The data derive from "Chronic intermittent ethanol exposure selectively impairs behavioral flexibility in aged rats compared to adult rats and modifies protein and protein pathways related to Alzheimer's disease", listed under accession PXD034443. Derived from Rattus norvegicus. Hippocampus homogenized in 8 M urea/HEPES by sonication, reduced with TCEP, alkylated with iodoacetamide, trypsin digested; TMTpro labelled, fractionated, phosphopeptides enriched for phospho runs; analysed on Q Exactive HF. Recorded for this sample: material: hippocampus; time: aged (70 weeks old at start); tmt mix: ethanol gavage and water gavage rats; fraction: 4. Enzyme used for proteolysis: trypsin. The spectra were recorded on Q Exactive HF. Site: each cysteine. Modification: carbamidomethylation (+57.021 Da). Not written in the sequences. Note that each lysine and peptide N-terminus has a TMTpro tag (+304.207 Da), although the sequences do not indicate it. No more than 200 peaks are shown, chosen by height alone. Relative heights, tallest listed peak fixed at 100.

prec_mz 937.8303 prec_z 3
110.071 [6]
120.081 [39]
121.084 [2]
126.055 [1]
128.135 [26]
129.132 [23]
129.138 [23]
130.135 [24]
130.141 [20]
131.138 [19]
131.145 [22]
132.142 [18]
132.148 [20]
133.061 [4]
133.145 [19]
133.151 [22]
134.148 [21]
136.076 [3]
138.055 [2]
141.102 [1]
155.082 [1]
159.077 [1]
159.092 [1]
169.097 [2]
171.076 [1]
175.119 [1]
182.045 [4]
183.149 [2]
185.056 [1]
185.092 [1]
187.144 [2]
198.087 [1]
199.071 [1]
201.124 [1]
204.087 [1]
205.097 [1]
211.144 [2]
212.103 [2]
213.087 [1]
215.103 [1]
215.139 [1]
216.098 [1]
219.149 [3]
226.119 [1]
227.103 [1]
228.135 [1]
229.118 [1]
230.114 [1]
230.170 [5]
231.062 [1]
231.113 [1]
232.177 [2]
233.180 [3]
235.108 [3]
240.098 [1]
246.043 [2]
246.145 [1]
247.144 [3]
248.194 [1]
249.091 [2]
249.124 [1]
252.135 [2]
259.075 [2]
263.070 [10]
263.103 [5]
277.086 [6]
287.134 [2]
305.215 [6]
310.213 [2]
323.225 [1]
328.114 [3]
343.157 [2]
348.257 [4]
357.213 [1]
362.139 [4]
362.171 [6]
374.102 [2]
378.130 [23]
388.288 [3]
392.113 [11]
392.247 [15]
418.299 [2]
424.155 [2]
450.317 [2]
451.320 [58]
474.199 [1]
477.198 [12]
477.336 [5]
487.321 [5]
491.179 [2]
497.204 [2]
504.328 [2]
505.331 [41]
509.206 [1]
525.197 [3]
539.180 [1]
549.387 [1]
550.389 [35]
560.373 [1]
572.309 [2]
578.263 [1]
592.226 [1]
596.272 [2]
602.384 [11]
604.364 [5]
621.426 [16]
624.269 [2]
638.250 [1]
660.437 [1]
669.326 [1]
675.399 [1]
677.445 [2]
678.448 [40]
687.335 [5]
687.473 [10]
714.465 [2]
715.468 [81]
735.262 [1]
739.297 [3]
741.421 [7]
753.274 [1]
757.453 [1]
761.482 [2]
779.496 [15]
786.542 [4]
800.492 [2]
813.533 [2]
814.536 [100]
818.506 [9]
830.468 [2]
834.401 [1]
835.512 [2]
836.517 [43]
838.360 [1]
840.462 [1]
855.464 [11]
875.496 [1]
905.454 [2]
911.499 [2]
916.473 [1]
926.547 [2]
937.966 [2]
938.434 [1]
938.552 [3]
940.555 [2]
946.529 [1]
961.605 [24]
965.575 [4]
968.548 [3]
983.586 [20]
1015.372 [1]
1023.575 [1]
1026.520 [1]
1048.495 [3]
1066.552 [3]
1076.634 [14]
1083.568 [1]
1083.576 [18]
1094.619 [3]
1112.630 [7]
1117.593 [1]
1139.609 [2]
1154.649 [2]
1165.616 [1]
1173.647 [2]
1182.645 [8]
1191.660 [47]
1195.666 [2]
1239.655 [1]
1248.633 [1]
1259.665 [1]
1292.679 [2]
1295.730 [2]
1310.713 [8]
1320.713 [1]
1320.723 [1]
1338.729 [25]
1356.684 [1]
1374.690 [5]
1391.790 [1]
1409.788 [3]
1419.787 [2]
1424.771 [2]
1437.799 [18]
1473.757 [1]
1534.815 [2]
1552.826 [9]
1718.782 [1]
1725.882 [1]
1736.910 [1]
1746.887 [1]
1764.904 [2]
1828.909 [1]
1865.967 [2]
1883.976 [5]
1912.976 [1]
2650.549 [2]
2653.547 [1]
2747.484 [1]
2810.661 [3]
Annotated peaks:
451.320 → y1
550.389 → y2
621.426 → y3
678.448 → y4
779.496 → y5
836.517 → y6
983.586 → y7
1112.630 → y8
1259.665 → y9
1374.690 → y10
1473.757 → y11
392.247 → b1
505.331 → b2
602.384 → b3
715.468 → b4
814.536 → b5
961.605 → b6
1076.634 → b7
1191.660 → b8
1338.729 → b9
1437.799 → b10
1552.826 → b11
1828.909 → b13
660.437 → y4-H2O
761.482 → y5-H2O
818.506 → y6-H2O
965.575 → y7-H2O
1094.619 → y8-H2O
1195.666 → y9-CH4SO
1356.684 → y10-H2O
487.321 → b2-H2O
1173.647 → b8-H2O
1320.713 → b9-H2O
1419.787 → b10-H2O
1534.815 → b11-H2O
1764.904 → b13-CH4SO
477.336 → a2
687.473 → a4
786.542 → a5
159.077 → GT internal
183.149 → LP-CO internal
198.087 → GTG-H2O internal
205.097 → FG internal
211.144 → LP internal
212.103 → TGA-H2O internal
215.103 → VD internal
216.098 → GTG internal
219.149 → VF-CO internal
228.135 → GAV internal
230.114 → TGA internal
231.062 → DD internal
235.108 → FD-CO internal
247.144 → VF internal
249.091 → M(ox)E-CO internal
259.075 → M(ox)E-H2O internal
263.070 → DM(ox) internal
263.103 → FD internal
277.086 → M(ox)E internal
287.134 → GTGA internal
310.213 → PIV internal
362.139 → VDM(ox) internal
362.171 → VFD internal
374.102 → DM(ox)E-H2O internal
378.130 → FDD internal
392.113 → DM(ox)E internal
424.155 → M(ox)EF internal
477.198 → VFDD internal
491.179 → VDM(ox)E internal
509.206 → FVDM(ox) internal
525.197 → FDDF internal
539.180 → DM(ox)EF internal
572.309 → PIVFD internal
687.335 → PIVFDD internal
120.081 → immonium F
305.215 → whole tag
128.135 → reporter
129.132 → reporter
129.138 → reporter
130.135 → reporter
130.141 → reporter
131.138 → reporter
131.145 → reporter
132.142 → reporter
132.148 → reporter
133.145 → reporter
133.151 → reporter
134.148 → reporter
121.084 → immonium F 13C
Hits:
1) SLPIVFDDFVDM(ox)EFGTGAVK, probability 99%
Calculated mass: 2810.4698 Da | Error: -0.2 ppm | Intensity explained: 83% | Measured neutral mass: 2810.469 Da | Order not shown by the fragments: none